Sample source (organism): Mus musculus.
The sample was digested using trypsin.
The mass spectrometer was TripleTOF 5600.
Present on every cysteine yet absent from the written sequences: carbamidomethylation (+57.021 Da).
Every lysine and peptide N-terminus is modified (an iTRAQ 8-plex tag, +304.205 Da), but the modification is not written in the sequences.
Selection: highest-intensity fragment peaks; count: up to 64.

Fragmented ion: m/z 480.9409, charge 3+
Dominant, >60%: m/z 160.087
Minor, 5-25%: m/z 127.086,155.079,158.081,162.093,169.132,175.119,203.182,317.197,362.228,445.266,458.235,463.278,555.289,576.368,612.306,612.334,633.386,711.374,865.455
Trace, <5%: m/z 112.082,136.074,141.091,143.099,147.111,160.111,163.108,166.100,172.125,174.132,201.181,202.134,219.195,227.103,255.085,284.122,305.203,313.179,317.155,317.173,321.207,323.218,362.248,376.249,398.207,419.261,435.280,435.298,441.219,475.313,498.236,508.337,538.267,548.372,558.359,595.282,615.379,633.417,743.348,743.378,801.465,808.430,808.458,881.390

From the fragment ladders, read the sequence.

Neutral mass 1439.801 Da (precursor m/z 480.9409, 3+).

The y ions, taken from the C-terminus, build up from water plus a proton (19.018):
y1 175.119: +156.101 = R
y 458.235: +283.116 = perhaps P + W (order unknown)
y 555.289: +97.054 = P
y 612.306: +57.017 = G
y 711.374: +99.068 = V
y 808.430: +97.056 = P
y 865.455: +57.025 = G
Last y ion to MH+: 575.35 = perhaps D + R, after taking off the terminal +304.21 (order unknown)

Reading the b ions from the N-terminus, with a proton (1.007) as the start:
b1 362.228: +361.221 = G with the terminal +304.21
b2 463.278: +101.050 = T
b3 576.368: +113.090 = L/I
b4 633.386: +57.018 = G

Putting the steps together: GTLGPVGP[gap 283.116]R. This is not a full sequence. Any L could be I.

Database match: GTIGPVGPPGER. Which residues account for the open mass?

283.116 = PGE (calculated 283.117)
The whole peptide comes to 1439.804 Da, against 1439.801 measured.

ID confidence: 99%
Assignments: [(175.119, "y1"), (284.122, "internal PGE"), (362.228, "b1"), (435.280, "a2"), (445.266, "b2-18"), (458.235, "y4"), (463.278, "b2"), (538.267, "y5-17"), (548.372, "a3"), (555.289, "y5"), (558.359, "b3-18"), (576.368, "b3"), (595.282, "y6-17"), (612.306, "y6"), (615.379, "b4-18"), (633.386, "b4"), (711.374, "y7"), (808.430, "y8"), (865.455, "y9")]